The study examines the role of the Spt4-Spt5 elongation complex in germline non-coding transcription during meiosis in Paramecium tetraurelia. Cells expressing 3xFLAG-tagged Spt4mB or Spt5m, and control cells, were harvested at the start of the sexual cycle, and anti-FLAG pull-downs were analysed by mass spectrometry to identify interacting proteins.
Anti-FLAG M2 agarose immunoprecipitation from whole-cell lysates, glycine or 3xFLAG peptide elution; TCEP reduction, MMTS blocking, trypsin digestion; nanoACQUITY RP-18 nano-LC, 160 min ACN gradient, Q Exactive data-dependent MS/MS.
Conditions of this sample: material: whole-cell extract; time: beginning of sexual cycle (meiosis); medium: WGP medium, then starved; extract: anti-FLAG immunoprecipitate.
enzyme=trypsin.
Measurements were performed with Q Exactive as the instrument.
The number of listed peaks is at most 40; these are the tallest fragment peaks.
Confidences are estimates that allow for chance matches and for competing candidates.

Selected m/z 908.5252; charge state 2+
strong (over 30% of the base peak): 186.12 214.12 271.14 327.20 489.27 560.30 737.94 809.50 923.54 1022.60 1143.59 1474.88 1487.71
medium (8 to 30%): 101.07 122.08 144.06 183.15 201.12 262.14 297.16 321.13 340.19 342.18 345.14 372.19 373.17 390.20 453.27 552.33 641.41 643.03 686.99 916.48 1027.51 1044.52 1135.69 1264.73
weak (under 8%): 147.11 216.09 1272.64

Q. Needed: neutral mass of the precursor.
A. A neutral mass of 1815.036 Da follows from (m/z − 1.00728) × 2.

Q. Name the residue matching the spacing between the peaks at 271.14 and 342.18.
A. The residue mass of alanine (A) is 71.04, which matches the gap of 71.04.

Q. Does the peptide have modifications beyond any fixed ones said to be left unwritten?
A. No, nothing to report.

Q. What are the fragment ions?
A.
immonium Q: 101.07
y1: 147.11
a2: 186.12
b2: 214.12
b3: 271.14
internal-LVN: 327.20
internal-PIE: 340.19
b4: 342.18
internal-PIEL: 453.27
y5: 641.41
y13++: 737.94
y7: 809.50
y8: 923.54
y9: 1022.60
y10: 1135.69
y11: 1264.73
y13: 1474.88

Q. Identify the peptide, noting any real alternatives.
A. VNGAPIELVNPAPLRQK 0.99

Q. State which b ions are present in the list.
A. b2, b3 and b4.